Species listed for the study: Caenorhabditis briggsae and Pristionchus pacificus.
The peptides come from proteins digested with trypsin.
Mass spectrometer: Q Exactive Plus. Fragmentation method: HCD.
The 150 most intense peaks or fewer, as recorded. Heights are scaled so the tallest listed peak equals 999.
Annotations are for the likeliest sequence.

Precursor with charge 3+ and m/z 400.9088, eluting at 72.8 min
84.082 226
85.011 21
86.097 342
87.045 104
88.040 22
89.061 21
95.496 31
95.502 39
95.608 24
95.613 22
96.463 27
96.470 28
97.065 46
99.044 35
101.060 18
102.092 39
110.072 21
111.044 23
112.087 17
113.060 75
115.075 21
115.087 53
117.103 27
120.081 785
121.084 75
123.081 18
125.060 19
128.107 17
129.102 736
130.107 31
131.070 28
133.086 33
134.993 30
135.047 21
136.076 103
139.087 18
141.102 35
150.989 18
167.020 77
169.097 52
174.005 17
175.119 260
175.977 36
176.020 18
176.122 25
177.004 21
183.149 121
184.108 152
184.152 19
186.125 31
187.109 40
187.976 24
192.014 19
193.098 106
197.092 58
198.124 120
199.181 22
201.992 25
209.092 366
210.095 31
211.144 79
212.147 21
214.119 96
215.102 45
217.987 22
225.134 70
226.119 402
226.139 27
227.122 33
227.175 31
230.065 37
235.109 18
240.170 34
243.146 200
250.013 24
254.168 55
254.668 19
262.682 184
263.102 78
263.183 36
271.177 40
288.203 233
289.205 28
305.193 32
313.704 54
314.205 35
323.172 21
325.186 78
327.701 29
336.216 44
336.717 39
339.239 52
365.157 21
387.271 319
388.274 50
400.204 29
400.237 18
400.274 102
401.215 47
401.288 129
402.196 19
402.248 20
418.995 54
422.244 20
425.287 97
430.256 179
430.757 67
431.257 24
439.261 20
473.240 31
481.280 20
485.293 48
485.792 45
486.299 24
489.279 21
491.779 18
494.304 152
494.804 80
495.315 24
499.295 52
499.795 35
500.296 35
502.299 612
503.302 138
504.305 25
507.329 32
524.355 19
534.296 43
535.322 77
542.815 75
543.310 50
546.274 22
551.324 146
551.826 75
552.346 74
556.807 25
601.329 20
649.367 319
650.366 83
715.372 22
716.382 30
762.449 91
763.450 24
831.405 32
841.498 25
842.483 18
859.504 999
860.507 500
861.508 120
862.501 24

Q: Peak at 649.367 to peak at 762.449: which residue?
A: The spacing of 113.082 matches leucine or isoleucine (L/I), whose residue mass is 113.084.

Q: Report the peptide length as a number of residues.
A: Residue count: 10.

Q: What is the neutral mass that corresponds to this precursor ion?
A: 1199.705 Da, obtained as 3 × (m/z − 1.00728).

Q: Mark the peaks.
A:
ion	m/z
y1	175.119
y2	288.203
y3	387.271
y4	502.299
y5	649.367
y5^2	325.186
y6	762.449
y7	859.504
y7^2	430.256
y8^2	494.304
y9^2	551.324
b2	214.119
b4	439.261
b5	552.346
y2-NH3	271.177
y7-H2O	841.498
y7-NH3	842.483
y8-H2O^2	485.293
y9-NH3^2	542.815
b2-NH3	197.092
b4-NH3	422.244
b5-NH3	535.322
a2	186.125
a5	524.355
int(PI-CO)	183.149
int(DV-CO)	187.109
int(PI)	211.144
int(DV)	215.102
int(FD-CO)	235.109
int(NK)	243.146
int(FD)	263.102
int(KPI)	339.239
int(PIFD)	473.240
imm. K-NH3	84.082
imm. L/I	86.097
imm. D	88.040
imm. R-NH3	112.087
imm. F	120.081
imm. F iso1	121.084
y1 iso1	176.122
int(PI-CO) iso1	184.152
int(PI) iso1	212.147
y2 iso1	289.205
y3 iso1	388.274
y7^2 iso1	430.757
y7^2 iso2	431.257
y8-H2O^2 iso1	485.792
y8^2 iso1	494.804
y4 iso1	503.302
y4 iso2	504.305
y9^2 iso1	551.826
y5 iso1	650.366
y6 iso1	763.450
y7 iso1	860.507
y7 iso2	861.508

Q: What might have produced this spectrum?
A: VNKPIFDVLR
Confidence: very strong
Not ruled out: n/a

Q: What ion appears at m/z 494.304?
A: m/z 494.304 corresponds to y8^2, i.e. the last 8 residues (KPIFDVLR), charge 2+.